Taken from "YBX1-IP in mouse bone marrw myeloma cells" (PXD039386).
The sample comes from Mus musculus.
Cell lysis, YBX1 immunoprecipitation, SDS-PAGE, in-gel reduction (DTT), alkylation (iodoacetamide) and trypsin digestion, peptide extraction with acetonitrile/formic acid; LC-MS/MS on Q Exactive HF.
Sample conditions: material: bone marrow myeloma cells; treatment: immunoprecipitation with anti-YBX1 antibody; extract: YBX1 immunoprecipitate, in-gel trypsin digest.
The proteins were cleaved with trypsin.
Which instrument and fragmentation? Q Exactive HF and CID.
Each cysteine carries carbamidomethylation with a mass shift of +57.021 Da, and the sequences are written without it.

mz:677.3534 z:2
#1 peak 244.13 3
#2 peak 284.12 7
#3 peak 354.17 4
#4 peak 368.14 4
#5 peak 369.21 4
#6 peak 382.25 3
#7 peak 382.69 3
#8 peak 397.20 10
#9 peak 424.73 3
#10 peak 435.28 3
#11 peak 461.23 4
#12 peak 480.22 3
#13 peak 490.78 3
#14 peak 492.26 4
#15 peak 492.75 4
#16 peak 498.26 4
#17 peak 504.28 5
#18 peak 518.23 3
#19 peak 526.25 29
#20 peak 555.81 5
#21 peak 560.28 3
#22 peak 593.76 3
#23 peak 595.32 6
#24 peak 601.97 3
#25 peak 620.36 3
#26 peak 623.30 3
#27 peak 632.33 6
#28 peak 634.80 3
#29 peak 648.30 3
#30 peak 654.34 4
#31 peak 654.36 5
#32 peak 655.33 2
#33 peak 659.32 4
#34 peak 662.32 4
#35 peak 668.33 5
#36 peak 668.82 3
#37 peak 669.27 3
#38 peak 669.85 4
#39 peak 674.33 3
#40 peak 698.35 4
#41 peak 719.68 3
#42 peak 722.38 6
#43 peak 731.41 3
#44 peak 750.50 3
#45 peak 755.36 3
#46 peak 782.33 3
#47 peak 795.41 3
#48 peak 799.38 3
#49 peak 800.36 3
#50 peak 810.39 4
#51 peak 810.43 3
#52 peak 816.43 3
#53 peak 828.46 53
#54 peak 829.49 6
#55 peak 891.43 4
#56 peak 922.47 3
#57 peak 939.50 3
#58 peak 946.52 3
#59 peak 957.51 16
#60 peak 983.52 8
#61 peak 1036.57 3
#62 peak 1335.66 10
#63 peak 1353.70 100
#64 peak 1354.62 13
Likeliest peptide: PGELEPVQAAQSK 99%
Chemical formula: C58H96N16O21 | Monoisotopic mass: 1352.6936 Da | Precursor mass error: -1.0 ppm | Intensity explained: 58% | Cleavages seen: 6 of 12 | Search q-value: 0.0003 | Protein match: Eukaryotic translation initiation factor 3 subunit G (Eif3g, Q9Z1D1) | Residues: 197-209 | Taxon: Mus musculus | Peptide ends: one end was not made by the enzyme | Residues whose order the peaks leave open: P1-E3, A9-K13
Fragment annotation: [(284.12, "b3"), (369.21, "a4"), (397.20, "b4"), (498.26, "a5"), (504.28, "y5"), (526.25, "b5"), (595.32, "int(PVQAAQ)"), (623.30, "b6"), (632.33, "y6"), (722.38, "b7"), (731.41, "y7"), (828.46, "y8"), (939.50, "y9-H2O"), (957.51, "y9"), (1353.70, "prec")]